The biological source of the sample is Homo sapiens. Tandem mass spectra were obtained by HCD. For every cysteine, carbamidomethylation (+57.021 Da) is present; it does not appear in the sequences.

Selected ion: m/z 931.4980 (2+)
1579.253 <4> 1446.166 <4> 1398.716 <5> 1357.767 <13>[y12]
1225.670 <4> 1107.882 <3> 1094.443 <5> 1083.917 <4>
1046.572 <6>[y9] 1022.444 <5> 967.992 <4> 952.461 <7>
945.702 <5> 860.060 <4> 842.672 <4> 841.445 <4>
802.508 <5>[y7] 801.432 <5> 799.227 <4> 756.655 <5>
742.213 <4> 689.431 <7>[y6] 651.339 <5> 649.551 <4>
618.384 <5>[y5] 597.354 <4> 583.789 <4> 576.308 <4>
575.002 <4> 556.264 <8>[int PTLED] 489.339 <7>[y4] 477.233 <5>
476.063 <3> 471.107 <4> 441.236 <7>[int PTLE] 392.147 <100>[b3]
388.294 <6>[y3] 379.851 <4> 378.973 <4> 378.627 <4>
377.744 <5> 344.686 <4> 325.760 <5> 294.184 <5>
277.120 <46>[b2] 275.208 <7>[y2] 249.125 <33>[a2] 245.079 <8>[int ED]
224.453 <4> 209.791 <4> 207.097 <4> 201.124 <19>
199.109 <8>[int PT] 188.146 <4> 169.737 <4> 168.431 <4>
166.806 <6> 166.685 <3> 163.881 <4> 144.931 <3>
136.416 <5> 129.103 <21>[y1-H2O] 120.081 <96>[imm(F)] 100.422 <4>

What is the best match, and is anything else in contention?
FEDIPTLEDLAETLKK
Probability: 99%

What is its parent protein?
Gamma-interferon-inducible protein 16 (IFI16, Q16666), residues 69 to 84.

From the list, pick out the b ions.
b2 and b3.